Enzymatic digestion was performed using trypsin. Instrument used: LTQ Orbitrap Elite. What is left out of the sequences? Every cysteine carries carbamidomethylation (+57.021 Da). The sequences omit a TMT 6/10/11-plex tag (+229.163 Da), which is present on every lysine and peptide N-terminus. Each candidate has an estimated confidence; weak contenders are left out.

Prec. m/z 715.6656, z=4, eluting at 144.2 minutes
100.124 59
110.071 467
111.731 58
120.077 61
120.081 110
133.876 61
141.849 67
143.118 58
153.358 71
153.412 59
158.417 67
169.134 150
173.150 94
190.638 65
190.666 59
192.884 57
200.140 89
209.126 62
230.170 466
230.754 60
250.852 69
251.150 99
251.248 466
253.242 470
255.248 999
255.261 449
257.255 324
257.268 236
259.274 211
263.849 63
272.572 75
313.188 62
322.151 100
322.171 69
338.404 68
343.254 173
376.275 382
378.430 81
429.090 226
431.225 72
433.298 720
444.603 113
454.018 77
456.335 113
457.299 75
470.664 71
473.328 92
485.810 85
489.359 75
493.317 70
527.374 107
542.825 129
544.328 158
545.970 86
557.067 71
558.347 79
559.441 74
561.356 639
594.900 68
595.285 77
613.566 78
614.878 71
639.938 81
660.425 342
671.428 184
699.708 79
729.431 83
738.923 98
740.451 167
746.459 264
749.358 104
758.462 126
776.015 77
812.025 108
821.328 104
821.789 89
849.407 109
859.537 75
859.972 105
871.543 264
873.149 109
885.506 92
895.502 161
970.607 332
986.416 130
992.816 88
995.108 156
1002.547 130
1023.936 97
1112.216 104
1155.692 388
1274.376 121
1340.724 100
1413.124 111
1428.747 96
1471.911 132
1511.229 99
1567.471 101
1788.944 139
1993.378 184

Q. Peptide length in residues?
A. The peptide has 23 residues.

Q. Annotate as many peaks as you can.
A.
433.298	y(2)
561.356	y(3)
110.071	imm. H
230.170	tag ion
1155.692	b(9)
376.275	y(1)
660.425	y(4)
970.607	b(7)
871.543	b(6)
671.428	b(4)
740.451	b(5)-H2O
895.502	b(15)^2
544.328	y(3)-NH3
1002.547	b(17)^2
758.462	b(5)
859.972	b(14)^2
322.151	PSH internal
738.923	b(12)^2
558.347	b(3)
457.299	b(2)

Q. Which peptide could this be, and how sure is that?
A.
* NITLSLVANPSHLEAVDPVVQGK, good